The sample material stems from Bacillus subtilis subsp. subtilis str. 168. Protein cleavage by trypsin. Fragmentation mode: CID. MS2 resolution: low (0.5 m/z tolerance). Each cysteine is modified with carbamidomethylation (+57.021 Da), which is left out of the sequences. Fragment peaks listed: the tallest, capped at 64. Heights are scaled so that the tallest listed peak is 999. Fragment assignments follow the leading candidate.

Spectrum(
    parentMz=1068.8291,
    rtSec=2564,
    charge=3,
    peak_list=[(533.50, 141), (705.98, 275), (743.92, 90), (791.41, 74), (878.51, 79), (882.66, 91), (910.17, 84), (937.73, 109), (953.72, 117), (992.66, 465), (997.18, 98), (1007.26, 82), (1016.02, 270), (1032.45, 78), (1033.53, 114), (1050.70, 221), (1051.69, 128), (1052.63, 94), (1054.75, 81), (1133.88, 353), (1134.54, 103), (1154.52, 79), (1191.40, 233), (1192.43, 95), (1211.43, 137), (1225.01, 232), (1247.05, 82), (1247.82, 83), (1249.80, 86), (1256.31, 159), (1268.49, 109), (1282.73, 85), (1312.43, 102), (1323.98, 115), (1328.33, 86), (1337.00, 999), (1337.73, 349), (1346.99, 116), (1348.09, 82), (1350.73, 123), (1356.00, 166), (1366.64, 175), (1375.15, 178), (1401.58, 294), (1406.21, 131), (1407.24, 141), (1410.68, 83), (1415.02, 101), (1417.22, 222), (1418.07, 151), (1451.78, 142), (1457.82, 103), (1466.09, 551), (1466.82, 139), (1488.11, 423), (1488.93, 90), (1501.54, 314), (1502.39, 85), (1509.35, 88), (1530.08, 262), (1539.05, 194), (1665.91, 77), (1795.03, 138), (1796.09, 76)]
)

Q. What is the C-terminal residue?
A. Residue: lysine (K).

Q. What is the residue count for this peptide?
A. Number of residues: 27.

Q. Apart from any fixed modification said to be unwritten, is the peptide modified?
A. Negative.

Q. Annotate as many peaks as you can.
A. y(5) 533.50 | y(12) 1410.68 | y(12)(2+) 705.98 | y(19)(2+) 1133.88 | y(20)(2+) 1191.40 | y(22)(2+) 1312.43 | y(23)(2+) 1356.00 | y(24)(2+) 1406.21 | y(25)(2+) 1488.11 | b(14) 1665.91 | b(15) 1795.03 | b(22)(2+) 1337.00 | b(23)(2+) 1401.58 | b(24)(2+) 1466.09 | b(25)(2+) 1501.54 | b(26)(2+) 1530.08 | b(15) M+1 1796.09

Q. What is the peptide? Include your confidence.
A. TEYTSIEDLQRVTEESPVRCYDEEAGK
Confidence: 99%

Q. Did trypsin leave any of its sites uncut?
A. 2 skipped, after R11 and R19.

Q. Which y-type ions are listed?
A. y5, y12, y19, y20, y22, y23, y24 and y25.